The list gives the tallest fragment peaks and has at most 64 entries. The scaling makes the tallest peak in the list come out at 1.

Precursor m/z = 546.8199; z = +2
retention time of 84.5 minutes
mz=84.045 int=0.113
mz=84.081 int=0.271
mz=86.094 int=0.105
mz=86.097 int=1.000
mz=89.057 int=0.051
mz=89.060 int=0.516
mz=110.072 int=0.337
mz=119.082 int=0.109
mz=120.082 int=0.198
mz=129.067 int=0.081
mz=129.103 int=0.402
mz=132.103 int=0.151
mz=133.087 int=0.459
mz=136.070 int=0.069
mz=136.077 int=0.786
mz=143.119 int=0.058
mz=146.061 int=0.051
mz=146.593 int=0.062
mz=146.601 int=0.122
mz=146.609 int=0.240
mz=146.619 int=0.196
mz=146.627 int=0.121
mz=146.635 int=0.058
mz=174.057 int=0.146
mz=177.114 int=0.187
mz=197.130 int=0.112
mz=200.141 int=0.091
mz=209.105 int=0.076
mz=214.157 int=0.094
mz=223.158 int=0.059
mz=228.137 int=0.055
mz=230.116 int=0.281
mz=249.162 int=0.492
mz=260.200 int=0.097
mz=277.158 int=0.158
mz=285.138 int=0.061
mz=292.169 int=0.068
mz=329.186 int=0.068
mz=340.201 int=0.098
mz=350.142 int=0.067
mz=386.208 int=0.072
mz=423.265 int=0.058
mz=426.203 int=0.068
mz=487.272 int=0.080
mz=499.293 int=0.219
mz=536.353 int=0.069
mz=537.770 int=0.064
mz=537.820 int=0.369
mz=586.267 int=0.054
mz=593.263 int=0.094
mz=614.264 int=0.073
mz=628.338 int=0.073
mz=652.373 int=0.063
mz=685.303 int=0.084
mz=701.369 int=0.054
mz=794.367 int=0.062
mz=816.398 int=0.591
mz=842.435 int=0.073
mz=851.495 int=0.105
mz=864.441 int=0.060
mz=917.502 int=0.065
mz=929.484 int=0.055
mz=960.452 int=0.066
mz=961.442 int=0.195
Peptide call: QISDILYKL
Match probability: 0.99
Precursor mass error: +2.4 ppm
Cleavages seen: 6 of 8
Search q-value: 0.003
Source protein: Nebulin (NEB, P20929)
Measured neutral mass: 1091.625 Da
Ion assignments:
- 132.10: y1
- 260.20: y2
- 423.27: y3
- 536.35: y4
- 851.50: y7
- 329.19: b3
- 426.20: b4-H2O
- 652.37: b6-H2O
- 214.16: a2
- 537.82: parent-H2O²⁺
- 84.05: imm. Q-NH3
- 84.08: imm. K-NH3
- 86.10: imm. L/I
- 136.08: imm. Y
Apparently also in the isolation window: YIDDVFHAL/2 at m/z 546.77, with b2 277.16, y3 340.20, y4 487.27, y6 701.37, y7 816.40, y8 929.48

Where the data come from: The sample was taken from Homo sapiens. Conditions of this sample: run type: fraction series; strain: SK-N-MC expressing HLA-A*02:01; material: cells; health: Ewing sarcoma; treatment: interferon gamma; dose: 100 IU/mL; time: 24 h; extract: HLA class I peptides (bb7.2 immunoprecipitation); fraction: 9. The experiment did not involve protease digestion of the sample. The peptide ions were fragmented by HCD; the mass spectrometer was Orbitrap Fusion.